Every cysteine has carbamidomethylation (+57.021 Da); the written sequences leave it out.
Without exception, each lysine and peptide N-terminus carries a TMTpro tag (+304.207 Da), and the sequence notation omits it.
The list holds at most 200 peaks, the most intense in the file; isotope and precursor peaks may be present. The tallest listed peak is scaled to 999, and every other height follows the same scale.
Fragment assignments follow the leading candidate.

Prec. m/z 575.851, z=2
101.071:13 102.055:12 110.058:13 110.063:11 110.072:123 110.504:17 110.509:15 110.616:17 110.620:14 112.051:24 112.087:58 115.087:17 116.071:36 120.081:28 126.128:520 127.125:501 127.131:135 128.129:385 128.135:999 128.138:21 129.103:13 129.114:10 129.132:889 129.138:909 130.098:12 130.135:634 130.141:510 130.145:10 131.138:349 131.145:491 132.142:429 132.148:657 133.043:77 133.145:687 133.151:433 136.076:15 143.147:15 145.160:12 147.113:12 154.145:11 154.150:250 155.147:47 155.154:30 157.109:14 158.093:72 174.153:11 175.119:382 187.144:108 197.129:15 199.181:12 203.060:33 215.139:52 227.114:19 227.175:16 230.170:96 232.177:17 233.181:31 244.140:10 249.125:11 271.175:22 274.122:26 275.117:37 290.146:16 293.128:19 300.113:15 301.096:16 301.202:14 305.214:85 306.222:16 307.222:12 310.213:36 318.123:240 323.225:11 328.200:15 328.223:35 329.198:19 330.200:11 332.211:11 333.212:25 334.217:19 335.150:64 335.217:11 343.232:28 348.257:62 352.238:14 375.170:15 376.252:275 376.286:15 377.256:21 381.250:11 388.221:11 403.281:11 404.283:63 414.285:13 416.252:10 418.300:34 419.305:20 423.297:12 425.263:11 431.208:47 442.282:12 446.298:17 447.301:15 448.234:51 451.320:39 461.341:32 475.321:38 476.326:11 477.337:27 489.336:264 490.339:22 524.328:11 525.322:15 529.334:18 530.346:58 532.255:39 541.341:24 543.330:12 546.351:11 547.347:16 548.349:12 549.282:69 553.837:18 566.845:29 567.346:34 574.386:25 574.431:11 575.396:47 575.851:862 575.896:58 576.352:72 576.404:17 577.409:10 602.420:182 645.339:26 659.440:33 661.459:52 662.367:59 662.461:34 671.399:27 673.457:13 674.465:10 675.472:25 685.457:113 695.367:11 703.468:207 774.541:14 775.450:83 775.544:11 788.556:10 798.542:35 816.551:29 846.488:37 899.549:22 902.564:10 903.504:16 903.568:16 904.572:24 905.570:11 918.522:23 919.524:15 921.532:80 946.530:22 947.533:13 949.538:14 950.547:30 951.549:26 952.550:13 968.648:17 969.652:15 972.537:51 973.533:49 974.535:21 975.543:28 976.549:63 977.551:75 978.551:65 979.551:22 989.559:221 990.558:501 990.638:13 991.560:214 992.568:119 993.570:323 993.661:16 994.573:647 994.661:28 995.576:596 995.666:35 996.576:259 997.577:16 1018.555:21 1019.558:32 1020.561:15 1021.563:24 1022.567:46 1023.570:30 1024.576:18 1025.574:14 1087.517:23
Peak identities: y1 175.12, y2 335.15, y3 448.23, y4 549.28, y5 662.37, y6 775.45, b1 376.25, b2 489.34, b3 602.42, b4 703.47, b5 816.55, y1-H2O 157.11, y1-NH3 158.09, y2-NH3 318.12, y3-NH3 431.21, y4-NH3 532.26, y5-NH3 645.34, b4-H2O 685.46, b5-H2O 798.54, a1 348.26, a2 461.34, a4 675.47, a5 788.56, p-H2O++ 566.85, p++ 575.85, internal IIT-H2O 310.21, internal IIT 328.22, internal TIC 375.17, Imm-R-NH3 112.09, Imm-R 129.11, Imm-C(cam) 133.04, whole tag 305.21, tag reporter 126.13, tag reporter 127.13, tag reporter 127.13, tag reporter 128.13, tag reporter 128.14, tag reporter 128.14, tag reporter 129.13, tag reporter 129.14, tag reporter 130.14, tag reporter 130.14, tag reporter 130.15, tag reporter 131.14, tag reporter 131.15, tag reporter 132.14, tag reporter 132.15, tag reporter 133.15, tag reporter 133.15, b1 isotope 377.26, b2 isotope 490.34, p-H2O++ isotope 567.35, p++ isotope 576.35
First choice: AIITICR
Confidence: 99%
Other candidates: none found
Modified residues: only the fixed ones
Theoretical neutral mass: 1149.6865 Da
Bonds covered: 6 of 6
Protein: Small ribosomal subunit protein uS5m (MRPS5, P82675)
Taxon: Homo sapiens
Neutral mass: 1149.687 Da

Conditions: Sample conditions: organism: Homo sapiens; influenza A virus; strain: A549; material: cells; fraction: F13. The sample was digested using trypsin. Note that fragmentation was by HCD.